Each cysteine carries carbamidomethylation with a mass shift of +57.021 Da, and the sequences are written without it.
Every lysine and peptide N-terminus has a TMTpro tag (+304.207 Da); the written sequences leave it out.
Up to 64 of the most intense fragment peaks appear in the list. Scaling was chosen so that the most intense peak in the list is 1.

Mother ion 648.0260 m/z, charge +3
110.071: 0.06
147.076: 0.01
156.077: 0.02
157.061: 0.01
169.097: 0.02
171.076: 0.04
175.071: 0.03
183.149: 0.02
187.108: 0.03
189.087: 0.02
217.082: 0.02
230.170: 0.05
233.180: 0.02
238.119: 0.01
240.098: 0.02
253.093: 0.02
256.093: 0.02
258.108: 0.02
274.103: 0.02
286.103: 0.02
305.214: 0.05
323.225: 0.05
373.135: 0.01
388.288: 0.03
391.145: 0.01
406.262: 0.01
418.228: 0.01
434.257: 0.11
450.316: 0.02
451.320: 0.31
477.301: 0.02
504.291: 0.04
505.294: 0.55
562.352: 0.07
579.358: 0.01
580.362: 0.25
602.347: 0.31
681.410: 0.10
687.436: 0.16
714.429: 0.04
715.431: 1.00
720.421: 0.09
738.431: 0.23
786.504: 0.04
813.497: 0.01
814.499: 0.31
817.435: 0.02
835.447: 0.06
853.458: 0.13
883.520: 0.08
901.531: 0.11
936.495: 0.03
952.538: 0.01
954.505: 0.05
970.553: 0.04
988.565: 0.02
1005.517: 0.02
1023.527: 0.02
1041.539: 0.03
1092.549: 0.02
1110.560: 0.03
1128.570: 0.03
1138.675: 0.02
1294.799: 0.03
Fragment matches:
m/z 451.320: y1
m/z 580.362: y2
m/z 681.410: y3
m/z 738.431: y4
m/z 853.458: y5
m/z 954.505: y6
m/z 1041.539: y7
m/z 1128.570: y8
m/z 434.257: b1
m/z 505.294: b2
m/z 602.347: b3
m/z 715.431: b4
m/z 814.499: b5
m/z 901.531: b6
m/z 988.565: b7
m/z 562.352: y2-H2O
m/z 720.421: y4-H2O
m/z 835.447: y5-H2O
m/z 418.228: y5-H2O 2+
m/z 936.495: y6-H2O
m/z 1023.527: y7-H2O
m/z 1110.560: y8-H2O
m/z 883.520: b6-H2O
m/z 970.553: b7-H2O
m/z 406.262: a1
m/z 477.301: a2
m/z 687.436: a4
m/z 786.504: a5
m/z 147.076: int(SS-CO)
m/z 157.061: int(SS-H2O)
m/z 169.097: int(AP)
m/z 171.076: int(ST-H2O)
m/z 175.071: int(SS)
m/z 187.108: int(VS)
m/z 189.087: int(ST)
m/z 217.082: int(TD)
m/z 256.093: int(TDG-H2O)
m/z 274.103: int(TDG)
m/z 391.145: int(SSTD)
m/z 305.214: whole tag
Peptide candidates:
* EAPIVSSTDGTEK | very high
Modifications: only the fixed ones
Calculated monoisotopic mass: 1941.0552 Da
Precursor mass error: +0.5 ppm
Share of listed intensity explained: 89%
Backbone bonds with an ion: 12 of 12
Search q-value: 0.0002
From protein: Solute carrier family 25 member 33 (Slc25a33, B2RZ89)
Protein's organism: Rattus norvegicus
Order taken from the database: none

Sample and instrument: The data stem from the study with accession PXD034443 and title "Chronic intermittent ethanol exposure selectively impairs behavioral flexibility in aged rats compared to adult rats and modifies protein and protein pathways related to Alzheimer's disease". Biological source: Rattus norvegicus. Experimental condition: material: hippocampus; time: young adult (8 weeks old at start); tmt mix: ethanol gavage and water gavage rats; fraction: 17. Digestion: trypsin. Instrument = Q Exactive HF.